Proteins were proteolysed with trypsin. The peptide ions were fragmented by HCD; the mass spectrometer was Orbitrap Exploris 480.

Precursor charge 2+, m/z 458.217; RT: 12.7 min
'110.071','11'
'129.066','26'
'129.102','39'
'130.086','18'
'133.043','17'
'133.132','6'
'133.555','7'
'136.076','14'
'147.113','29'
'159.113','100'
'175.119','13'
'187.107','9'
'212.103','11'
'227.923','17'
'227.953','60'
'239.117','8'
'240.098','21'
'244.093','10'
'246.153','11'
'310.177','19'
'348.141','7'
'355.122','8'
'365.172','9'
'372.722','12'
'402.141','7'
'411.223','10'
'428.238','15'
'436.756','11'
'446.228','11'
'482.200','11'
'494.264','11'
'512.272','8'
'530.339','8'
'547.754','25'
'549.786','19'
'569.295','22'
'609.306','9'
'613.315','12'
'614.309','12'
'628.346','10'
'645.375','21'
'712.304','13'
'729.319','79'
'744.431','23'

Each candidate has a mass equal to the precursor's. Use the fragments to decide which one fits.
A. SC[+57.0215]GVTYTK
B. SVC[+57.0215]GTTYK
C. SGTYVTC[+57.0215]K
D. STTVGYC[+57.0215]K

B fits best. For the b and y ions, the match counts are 3 for A, 8 for B, 1 for C and 2 for D.

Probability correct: 0.99
Labelled peaks: 147.113 (y1) | 310.177 (y2) | 411.223 (y3) | 512.272 (y4) | 569.295 (y5) | 729.319 (y6) | 365.172 (y6(2+)) | 187.107 (b2) | 129.102 (y1-18) | 130.086 (y1-17) | 494.264 (y4-18) | 712.304 (y6-17) | 159.113 (a2) | 133.043 (C(cam) immonium) | 136.076 (Y immonium)